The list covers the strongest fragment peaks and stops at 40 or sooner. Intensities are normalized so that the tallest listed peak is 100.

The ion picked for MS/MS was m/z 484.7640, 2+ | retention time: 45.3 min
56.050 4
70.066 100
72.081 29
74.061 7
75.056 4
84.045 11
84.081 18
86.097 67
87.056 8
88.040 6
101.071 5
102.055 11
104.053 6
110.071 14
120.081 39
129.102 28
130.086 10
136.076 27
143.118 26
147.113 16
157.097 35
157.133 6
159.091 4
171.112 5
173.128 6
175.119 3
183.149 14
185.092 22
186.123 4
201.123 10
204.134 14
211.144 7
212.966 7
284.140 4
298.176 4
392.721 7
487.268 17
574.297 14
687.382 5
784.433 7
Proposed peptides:
#1 PSPLSPWGK [99%]
PTMs: none
Theoretical neutral mass: 967.5127 Da
Precursor error: +0.8 ppm
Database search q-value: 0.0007
Protein: Large ribosomal subunit protein uL2 (rplB, A0A3F3HFL8)
Fragment assignments:
56.050 4 none
70.066 100 immonium P
72.081 29 none
74.061 7 none
75.056 4 none
84.045 11 none
84.081 18 immonium K-NH3
86.097 67 immonium L/I
87.056 8 none
88.040 6 none
101.071 5 none
102.055 11 none
104.053 6 none
110.071 14 none
120.081 39 none
129.102 28 y1-H2O
130.086 10 y1-NH3
136.076 27 none
143.118 26 none
147.113 16 y1
157.097 35 a2
157.133 6 none
159.091 4 immonium W
171.112 5 none
173.128 6 int(LS-CO)
175.119 3 none
183.149 14 int(PL-CO)
185.092 22 b2
186.123 4 y2-H2O
201.123 10 int(LS)
204.134 14 y2
211.144 7 int(PL)
212.966 7 none
284.140 4 int(PW)
298.176 4 int(SPL)
392.721 7 y7^2+
487.268 17 y4
574.297 14 y5
687.382 5 y6
784.433 7 y7

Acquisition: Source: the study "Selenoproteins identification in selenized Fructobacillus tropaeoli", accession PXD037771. Sample species: Fructobacillus tropaeoli. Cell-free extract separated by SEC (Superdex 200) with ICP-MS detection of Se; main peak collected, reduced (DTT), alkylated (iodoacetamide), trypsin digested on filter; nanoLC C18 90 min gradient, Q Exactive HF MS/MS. Sample details: strain: CRL 2034; material: cell-free extract; medium: MRSf; time: 24 h growth; extract: size-exclusion chromatography selenium peak fraction, trypsin digest. Enzymatic digestion was performed using trypsin. Instrument used: Q Exactive HF. Fragmentation used: HCD.